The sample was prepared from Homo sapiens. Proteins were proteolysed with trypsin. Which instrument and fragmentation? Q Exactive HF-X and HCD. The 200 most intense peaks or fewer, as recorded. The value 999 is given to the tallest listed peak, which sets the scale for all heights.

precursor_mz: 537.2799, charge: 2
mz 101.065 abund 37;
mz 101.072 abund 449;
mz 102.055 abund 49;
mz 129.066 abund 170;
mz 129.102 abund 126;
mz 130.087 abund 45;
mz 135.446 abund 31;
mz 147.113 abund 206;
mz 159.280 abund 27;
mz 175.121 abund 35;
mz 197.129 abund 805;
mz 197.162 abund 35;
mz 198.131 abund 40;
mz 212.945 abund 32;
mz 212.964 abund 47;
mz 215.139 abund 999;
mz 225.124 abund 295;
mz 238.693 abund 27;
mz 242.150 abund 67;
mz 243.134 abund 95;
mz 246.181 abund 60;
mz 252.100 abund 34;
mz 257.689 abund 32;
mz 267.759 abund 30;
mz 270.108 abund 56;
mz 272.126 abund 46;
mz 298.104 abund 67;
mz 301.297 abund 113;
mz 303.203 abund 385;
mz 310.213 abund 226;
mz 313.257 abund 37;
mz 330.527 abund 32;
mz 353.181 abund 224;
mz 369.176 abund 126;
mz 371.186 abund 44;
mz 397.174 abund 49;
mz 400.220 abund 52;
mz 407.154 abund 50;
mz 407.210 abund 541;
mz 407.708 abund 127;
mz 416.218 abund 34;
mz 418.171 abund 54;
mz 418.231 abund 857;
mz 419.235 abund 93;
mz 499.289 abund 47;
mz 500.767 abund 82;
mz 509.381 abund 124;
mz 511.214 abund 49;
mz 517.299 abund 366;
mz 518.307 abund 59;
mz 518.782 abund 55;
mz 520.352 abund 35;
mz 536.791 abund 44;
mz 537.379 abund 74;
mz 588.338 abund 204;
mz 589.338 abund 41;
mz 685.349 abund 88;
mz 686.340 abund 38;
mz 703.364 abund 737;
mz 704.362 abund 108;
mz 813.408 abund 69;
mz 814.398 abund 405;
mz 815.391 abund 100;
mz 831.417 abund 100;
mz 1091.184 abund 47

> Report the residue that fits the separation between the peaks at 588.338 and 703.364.
The observed gap, 115.026, agrees with the residue mass of asparagine (N) with deamidation, 115.027.

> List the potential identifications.
EIQN[+0.9840]AVN[+0.9840]GVK, probability 0.99

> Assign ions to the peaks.
101.072 imm. Q, 102.055 a1, 129.102 y1-18, 130.087 y1-17, 147.113 y1, 215.139 a2, 225.124 b2-18, 242.150 int IQ, 243.134 b2, 246.181 y2, 272.126 int VN[+0.9840]G, 303.203 y3, 353.181 b3-18, 400.220 y4-18, 416.218 y8^2, 418.231 y4, 419.235 y4 isotope, 517.299 y5, 518.307 y5 isotope, 588.338 y6, 589.338 y6 isotope, 686.340 y7-17, 703.364 y7, 704.362 y7 isotope, 814.398 y8-17, 831.417 y8

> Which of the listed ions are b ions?
b2.

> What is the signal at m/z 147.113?
m/z 147.113 is labelled y1, which refers to the last residue (K), charge 1+.